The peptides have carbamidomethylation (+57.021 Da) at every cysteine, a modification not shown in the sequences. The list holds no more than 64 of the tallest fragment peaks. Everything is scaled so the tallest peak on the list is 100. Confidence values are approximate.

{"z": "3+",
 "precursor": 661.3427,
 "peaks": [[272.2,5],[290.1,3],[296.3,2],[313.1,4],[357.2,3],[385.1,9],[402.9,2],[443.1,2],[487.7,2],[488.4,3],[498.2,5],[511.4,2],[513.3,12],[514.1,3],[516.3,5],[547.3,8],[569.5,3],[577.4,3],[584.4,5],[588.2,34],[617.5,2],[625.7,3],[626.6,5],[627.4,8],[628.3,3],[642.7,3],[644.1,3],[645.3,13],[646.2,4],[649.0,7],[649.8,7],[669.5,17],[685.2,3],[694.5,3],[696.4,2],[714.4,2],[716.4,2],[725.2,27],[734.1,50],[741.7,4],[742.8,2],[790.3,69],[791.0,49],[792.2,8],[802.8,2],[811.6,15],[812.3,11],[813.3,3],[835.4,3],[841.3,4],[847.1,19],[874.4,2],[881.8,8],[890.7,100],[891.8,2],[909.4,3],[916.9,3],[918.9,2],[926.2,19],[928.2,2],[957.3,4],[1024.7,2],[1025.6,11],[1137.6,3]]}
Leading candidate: MASILEPSKPSFFPAMTK
Estimated probability: 0.99
Not ruled out: none found
Chemical formula: C91H144N20O25S2
Matched intensity: 65%
Neutral mass: 1981.006 Da
Residues the ladder does not order: P7-S8, P10-F12, P14-K18
Labelled peaks:
mz,ion
272.2,b3-18
290.1,b3
385.1,b4-18
513.3,y9^2+
516.3,b5
547.3,y5
577.4,y10^2+
588.2,y16-18^3+
627.4,b6-18
628.3,b6-18 M+1
645.3,b6
646.2,b6 M+1
669.5,y12^2+
694.5,y6
734.1,y13^2+
790.3,y14^2+
811.6,b8-18
847.1,y15^2+
890.7,y16^2+
926.2,y17^2+
1025.6,y9

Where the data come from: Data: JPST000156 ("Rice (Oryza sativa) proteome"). The biological material was derived from Oryza sativa. Recorded for this sample: material: undifferentiated cultured cells; extract: tryptic digest. The sample was digested using trypsin. What were the spectra measured on? LTQ Orbitrap. Fragments were measured at unit resolution, so match them within 0.5 m/z.